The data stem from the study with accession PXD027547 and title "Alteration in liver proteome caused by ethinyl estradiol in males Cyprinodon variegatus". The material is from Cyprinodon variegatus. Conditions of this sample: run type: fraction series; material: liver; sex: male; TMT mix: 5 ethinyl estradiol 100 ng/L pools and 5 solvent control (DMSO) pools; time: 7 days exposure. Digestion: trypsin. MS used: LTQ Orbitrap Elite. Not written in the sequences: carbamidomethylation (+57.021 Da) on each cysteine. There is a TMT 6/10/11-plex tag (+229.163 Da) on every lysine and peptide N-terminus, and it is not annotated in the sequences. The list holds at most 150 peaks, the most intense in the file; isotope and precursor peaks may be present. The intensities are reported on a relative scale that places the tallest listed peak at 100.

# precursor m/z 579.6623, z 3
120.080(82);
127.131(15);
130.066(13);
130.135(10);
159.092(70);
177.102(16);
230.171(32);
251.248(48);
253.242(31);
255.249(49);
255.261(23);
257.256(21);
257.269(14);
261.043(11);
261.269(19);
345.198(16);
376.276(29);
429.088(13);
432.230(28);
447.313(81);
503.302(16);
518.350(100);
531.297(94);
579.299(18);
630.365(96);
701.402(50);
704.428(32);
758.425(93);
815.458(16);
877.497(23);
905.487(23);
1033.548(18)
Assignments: 376.276 (y1+ +K), 447.313 (y2+ +A), 518.350 (y3+ +A), 704.428 (y4+ +W), 345.198 (b1+ +D), 432.230 (b2+ +S), 531.297 (b3+ +V), 630.365 (b4+ +V), 701.402 (b5+ +A), 758.425 (b6+ +G), 905.487 (b7+ +F), 1033.548 (b8+ +Q), 815.458 (y5-NH3+), 503.302 (a3+), 877.497 (a7+), 120.080 (F immonium), 159.092 (W immonium), 230.171 (whole tag), 127.131 (tag reporter), 130.135 (tag reporter)
Candidates, best first:
* DSVVAGFQWAAK (confidence 99%)
Monoisotopic mass: 1735.9663 Da
Mass error: -0.7 ppm
Intensity explained: 77%
Bond coverage: 11 of 11
Residues the ladder does not order: none